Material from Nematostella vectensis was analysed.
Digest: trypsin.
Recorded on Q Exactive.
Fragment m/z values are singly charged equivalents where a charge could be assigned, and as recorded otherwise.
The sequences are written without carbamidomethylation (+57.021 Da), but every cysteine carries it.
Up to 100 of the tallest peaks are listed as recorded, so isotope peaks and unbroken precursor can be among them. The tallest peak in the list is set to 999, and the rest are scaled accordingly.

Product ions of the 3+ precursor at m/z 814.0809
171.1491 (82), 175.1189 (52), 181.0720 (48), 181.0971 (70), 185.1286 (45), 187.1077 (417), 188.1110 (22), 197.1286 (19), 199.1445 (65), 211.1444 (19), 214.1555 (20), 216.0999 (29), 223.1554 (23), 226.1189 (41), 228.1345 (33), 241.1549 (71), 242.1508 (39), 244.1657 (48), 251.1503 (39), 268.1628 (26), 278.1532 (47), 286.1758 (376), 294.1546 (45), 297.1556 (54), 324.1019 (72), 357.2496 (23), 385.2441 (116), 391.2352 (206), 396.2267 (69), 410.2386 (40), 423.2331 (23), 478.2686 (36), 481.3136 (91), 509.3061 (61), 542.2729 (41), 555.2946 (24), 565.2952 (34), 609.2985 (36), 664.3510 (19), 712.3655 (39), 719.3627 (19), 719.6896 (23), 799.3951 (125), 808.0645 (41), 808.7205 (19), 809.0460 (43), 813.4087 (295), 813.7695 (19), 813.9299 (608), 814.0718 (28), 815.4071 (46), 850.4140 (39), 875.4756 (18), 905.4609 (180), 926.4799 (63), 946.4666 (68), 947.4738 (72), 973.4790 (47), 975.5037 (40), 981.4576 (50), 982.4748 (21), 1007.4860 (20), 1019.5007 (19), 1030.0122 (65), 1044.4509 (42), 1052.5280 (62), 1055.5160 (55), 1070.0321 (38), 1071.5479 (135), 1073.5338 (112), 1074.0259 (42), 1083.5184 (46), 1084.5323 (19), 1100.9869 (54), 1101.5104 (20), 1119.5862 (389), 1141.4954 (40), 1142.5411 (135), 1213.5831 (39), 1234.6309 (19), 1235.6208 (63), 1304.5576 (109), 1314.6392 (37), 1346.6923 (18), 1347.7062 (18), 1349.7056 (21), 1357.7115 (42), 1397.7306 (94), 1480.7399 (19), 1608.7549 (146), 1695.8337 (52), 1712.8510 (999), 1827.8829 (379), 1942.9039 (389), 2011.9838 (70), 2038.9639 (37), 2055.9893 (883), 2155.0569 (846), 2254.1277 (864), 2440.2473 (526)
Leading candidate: SVVVLDDPNRVYHFSFSSPFK
Confidence: 99%
Competing matches: none close
Modifications: none
Formula: C114H166N28O32
Bond coverage: 13 of 20
From protein: Decapping nuclease (NEMVEDRAFT_v1g221590, A7T2Z5)
Residues: 99-119
Organism: Nematostella vectensis
Observed mass: 2439.221 Da
Stretches of unproven order: S1-V2, P8-Y12, P19-K21
Assignments: int. VV-CO 171.1491, b2 187.1077, b2 iso1 188.1110, int. VV 199.1445, b3-H2O 268.1628, b3 286.1758, a4 357.2496, b4 385.2441, y3 391.2352, y4 478.2686, y5 565.2952, y6 712.3655, y7 799.3951, y8 946.4666, y8 iso1 947.4738, b17-NH3++ 973.4790, y17-H2O++ 1019.5007, y9 1083.5184, b12 1357.7115, y14-NH3 1695.8337, y14 1712.8510, y15 1827.8829, y16 1942.9039, y17-NH3 2038.9639, y17 2055.9893, y18 2155.0569, y19 2254.1277